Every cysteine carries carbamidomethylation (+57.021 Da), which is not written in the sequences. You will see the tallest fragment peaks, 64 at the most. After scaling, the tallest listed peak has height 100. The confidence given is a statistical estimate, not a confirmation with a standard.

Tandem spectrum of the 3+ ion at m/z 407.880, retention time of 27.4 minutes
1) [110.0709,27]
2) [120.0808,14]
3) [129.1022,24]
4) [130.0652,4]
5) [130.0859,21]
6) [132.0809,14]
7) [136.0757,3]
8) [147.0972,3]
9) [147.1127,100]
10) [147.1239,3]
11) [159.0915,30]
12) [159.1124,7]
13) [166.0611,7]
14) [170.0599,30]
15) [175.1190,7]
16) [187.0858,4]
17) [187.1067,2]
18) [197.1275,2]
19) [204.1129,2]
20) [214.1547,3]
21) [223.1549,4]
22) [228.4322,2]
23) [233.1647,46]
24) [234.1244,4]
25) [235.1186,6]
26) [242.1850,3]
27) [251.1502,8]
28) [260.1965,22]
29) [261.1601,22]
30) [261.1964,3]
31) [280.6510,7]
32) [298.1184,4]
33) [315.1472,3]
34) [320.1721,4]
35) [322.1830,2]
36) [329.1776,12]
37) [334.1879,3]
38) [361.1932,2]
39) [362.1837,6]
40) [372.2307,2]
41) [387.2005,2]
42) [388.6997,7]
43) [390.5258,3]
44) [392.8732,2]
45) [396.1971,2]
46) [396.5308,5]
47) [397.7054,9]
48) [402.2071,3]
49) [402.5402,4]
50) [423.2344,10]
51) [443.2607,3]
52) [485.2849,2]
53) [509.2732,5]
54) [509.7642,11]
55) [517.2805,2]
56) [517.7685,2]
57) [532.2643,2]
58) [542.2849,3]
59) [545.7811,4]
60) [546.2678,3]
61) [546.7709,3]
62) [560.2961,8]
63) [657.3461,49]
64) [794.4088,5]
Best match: WQIHPHTFR (very high)
Elemental formula: C58H80N18O12 | Monoisotopic mass: 1220.6203 Da | Intensity explained: 36% | Protein match: Decorin (Dcn, Q01129) | Residues: 332-340 | Precursor neutral mass: 1220.618 Da | Cleavage: one end was not made by the enzyme | Stretches of unproven order: W1-Q2
Labelled peaks:
imm. H	110.07
imm. F	120.08
imm. W	159.09
y(1)+	175.12
y(4)++	280.65
b(2)-NH3+	298.12
b(2)+	315.15
y(5)-H2O++	320.17
y(2)+	322.18
y(5)++	329.18
y(6)-H2O++	388.70
y(6)++	397.71
prec-NH3+++	402.21
prec-NH3+++ isotope	402.54
y(3)+	423.23
y(8)-H2O++	509.27
y(8)-NH3++	509.76
y(4)-H2O+	542.28
y(4)+	560.30
y(5)+	657.35
y(6)+	794.41

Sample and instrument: The sample material stems from Rattus norvegicus. Conditions of this sample: material: decellularized polycaprolactone fiber reinforced biotube. The proteins underwent trypsin digestion. The spectra come from Orbitrap Fusion, and fragmentation was by HCD.